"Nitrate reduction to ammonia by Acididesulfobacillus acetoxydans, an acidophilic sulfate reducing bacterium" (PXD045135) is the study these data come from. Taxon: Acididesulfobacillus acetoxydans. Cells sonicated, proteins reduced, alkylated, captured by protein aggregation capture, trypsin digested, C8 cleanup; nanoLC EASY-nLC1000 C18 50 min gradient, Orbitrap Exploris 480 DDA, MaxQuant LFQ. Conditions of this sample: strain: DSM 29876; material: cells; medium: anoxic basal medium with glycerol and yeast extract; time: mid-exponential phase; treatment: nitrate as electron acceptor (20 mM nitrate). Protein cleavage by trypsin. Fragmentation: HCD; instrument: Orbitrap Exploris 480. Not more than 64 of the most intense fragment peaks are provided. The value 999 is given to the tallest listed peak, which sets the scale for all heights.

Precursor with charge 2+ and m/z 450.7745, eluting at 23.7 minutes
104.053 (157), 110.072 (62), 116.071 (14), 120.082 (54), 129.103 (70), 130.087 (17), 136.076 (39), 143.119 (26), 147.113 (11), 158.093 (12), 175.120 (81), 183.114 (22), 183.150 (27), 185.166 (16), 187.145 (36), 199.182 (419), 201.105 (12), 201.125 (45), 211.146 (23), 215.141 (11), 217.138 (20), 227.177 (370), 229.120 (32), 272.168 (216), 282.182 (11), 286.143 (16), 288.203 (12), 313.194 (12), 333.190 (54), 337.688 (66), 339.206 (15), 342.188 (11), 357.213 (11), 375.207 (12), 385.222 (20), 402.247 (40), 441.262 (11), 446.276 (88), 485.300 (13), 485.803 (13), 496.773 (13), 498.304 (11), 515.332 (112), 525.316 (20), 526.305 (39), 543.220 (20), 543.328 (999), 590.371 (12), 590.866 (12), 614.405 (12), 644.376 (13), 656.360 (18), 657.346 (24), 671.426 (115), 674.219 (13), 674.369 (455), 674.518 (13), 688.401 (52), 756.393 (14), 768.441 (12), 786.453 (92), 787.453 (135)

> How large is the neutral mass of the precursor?
899.534 Da, obtained as 2 × (m/z − 1.00728).

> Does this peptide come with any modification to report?
No modifications to list.

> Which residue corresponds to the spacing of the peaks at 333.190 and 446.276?
The gap equals 113.086 and corresponds to leucine or isoleucine (L/I), which has a residue mass of 113.084.

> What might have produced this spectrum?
{"LLMPLASR": "99%"}

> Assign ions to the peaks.
imm. M: 104.053
y1-NH3: 158.093
y1: 175.120
int. PL-CO: 183.150
a2: 199.182
int. PL: 211.146
b2: 227.177
y5 2+: 272.168
int. PLA: 282.182
y3: 333.190
y6 2+: 337.688
int. LMP: 342.188
y7-H2O 2+: 385.222
y4: 446.276
y5-H2O: 525.316
y5-NH3: 526.305
y5: 543.328
y6-H2O: 656.360
y6-NH3: 657.346
y6: 674.369
y7: 787.453
Probable co-eluting peptide: LDGVLNLR/2 at m/z 450.27, with b2 229.120, b3 286.143, y2 288.203, y3 402.247, y4 515.332, y5 614.405, y6 671.426, y7 786.453